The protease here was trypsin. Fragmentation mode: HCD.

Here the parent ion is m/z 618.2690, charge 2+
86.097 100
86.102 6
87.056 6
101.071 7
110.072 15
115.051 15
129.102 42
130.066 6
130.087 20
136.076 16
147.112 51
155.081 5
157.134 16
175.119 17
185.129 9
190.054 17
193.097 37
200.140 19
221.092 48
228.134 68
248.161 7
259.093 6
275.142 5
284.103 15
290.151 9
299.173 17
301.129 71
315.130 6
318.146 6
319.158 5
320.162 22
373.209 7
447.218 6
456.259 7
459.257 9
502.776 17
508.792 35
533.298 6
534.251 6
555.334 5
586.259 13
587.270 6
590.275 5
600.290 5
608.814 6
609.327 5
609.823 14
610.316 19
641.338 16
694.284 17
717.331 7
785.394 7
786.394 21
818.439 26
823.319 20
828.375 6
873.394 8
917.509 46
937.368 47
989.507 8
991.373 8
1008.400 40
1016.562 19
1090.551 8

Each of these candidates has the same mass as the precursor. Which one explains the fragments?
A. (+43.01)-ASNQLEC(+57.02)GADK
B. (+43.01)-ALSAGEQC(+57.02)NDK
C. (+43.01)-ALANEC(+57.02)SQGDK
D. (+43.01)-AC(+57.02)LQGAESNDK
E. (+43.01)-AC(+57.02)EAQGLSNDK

Option C. Matches (b and y ions) = 2 for A, 4 for B, 11 for C, 2 for D and 2 for E.

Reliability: 0.99
Fragment annotation:
mz,ion
86.097,imm L/I
87.056,a1
101.071,imm Q
115.051,b1
129.102,y1-H2O
130.087,y1-NH3
147.112,y1
200.140,a2
228.134,b2
299.173,b3
315.130,int(ANE)
319.158,y3
447.218,y4
534.251,y5
694.284,y6
823.319,y7
937.368,y8
991.373,y9-NH3
1008.400,y9